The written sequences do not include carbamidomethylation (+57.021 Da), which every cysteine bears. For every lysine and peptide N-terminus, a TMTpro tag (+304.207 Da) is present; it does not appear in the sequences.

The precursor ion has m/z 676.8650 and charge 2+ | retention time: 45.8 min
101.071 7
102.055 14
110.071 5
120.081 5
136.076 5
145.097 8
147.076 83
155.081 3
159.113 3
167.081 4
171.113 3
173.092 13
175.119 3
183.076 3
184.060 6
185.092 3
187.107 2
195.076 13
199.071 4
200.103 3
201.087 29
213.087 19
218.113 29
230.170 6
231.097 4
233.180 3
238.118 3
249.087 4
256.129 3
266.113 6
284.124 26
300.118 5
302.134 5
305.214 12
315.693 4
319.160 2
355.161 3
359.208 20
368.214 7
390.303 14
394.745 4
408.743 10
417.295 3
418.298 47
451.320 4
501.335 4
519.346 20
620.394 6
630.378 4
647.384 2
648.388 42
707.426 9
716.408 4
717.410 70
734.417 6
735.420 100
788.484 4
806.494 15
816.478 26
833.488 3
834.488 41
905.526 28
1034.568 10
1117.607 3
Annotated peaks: 147.076 (y1 +Q), 218.113 (y2 +A), 319.160 (y3 +T), 418.298 (b1 +I), 519.346 (b2 +T), 648.388 (b3 +E), 735.420 (b4 +S), 834.488 (b5 +V), 905.526 (b6 +A), 1034.568 (b7 +E), 200.103 (y2-H2O), 201.087 (y2-NH3), 302.134 (y3-NH3), 501.335 (b2-H2O), 630.378 (b3-H2O), 717.410 (b4-H2O), 816.478 (b5-H2O), 1117.607 (b8-H2O), 390.303 (a1), 620.394 (a3), 707.426 (a4), 806.494 (a5), 145.097 (internal TA-CO), 155.081 (internal TA-H2O), 159.113 (internal SV-CO), 171.113 (internal VA), 173.092 (internal TA), 187.107 (internal SV), 213.087 (internal TE-H2O), 231.097 (internal TE), 101.071 (immonium Q), 102.055 (immonium E), 305.214 (intact tag)
Shortlist:
  ITESVAETAQ (99%)
Modifications: only the fixed ones | Molecular formula: C51[13C]7H98N12[15N]2O22 | Calculated mass: 1351.7156 Da | Matched intensity: 79% | Backbone bonds with an ion: 9 of 9 | From protein: Synapse-associated protein 1 (SYAP1, Q96A49) | Species: Homo sapiens | Residues whose order the peaks leave open: none

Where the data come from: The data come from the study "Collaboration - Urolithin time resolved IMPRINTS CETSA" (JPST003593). The sample was obtained from Homo sapiens. The proteins had been digested by trypsin. Which instrument and fragmentation? Q Exactive and HCD.